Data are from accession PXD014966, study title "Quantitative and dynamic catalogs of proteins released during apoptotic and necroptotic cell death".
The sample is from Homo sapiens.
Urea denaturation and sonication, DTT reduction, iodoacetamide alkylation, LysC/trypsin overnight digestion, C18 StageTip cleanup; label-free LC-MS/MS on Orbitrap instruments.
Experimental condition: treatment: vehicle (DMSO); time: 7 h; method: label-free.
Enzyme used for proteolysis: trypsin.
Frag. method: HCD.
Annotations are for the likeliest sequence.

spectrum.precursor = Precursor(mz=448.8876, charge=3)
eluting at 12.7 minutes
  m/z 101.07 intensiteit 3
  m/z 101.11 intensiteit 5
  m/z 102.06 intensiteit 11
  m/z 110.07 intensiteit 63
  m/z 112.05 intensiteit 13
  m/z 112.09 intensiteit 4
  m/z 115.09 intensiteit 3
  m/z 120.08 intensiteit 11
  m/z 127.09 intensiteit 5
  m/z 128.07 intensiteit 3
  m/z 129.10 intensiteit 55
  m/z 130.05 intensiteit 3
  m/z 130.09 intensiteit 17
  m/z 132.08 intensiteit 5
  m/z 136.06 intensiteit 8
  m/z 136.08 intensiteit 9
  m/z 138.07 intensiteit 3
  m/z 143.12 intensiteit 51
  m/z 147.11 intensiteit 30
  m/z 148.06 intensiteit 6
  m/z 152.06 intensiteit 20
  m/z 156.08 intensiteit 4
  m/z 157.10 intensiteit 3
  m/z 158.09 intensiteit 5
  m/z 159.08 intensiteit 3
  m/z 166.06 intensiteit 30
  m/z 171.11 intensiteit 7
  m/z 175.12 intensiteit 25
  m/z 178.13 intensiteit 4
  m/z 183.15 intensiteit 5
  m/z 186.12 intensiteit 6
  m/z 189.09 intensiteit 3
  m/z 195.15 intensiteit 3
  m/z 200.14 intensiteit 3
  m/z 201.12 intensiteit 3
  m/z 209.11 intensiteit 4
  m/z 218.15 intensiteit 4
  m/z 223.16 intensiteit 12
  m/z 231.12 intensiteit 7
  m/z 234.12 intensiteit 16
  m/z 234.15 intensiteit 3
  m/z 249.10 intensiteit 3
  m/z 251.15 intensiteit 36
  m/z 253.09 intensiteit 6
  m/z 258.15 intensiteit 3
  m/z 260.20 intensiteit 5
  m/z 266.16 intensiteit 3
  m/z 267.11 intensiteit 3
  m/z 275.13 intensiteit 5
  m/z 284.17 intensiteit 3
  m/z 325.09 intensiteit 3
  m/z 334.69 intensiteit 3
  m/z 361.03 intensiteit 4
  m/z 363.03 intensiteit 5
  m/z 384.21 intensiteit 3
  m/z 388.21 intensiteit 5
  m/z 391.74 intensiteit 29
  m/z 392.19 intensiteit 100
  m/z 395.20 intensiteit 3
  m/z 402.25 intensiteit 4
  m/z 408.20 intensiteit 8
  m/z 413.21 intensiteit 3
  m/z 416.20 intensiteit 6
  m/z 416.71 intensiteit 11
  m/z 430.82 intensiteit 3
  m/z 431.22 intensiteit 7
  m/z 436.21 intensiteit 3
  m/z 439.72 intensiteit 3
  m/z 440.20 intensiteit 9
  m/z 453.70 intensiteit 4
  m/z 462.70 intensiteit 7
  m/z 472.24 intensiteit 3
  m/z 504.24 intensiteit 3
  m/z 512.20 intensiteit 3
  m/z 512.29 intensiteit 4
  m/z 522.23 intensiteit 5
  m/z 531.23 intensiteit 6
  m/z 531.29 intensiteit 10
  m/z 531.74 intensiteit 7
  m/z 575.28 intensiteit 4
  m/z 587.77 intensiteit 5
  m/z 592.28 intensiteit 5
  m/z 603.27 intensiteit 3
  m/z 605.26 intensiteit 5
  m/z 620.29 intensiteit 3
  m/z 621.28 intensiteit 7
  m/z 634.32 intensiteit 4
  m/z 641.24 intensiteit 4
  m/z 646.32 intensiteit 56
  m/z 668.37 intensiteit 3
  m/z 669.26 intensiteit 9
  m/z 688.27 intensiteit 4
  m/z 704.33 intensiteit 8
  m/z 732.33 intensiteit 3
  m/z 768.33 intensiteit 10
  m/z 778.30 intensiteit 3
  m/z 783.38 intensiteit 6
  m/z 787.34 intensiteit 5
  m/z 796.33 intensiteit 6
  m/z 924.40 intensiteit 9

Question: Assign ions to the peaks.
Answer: {"imm K": 101.11, "imm E": 102.06, "imm H": 110.07, "y1-H2O": 129.10, "y1-NH3": 130.09, "a2": 143.12, "y1": 147.11, "b2": 171.11, "y2-H2O": 266.16, "y2": 284.17, "internal IHH": 388.21, "y3-H2O": 395.20, "y3": 413.21, "y7-H2O^2": 453.70, "y7^2": 462.70, "internal HVC[Carbamidomethyl]D": 512.20, "y8-H2O^2": 522.23, "y8^2": 531.23, "y9^2": 587.77, "y5": 688.27, "y6": 787.34, "y7": 924.40}

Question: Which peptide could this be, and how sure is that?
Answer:
1. GIIHHVC[Carbamidomethyl]DEHK, 0.99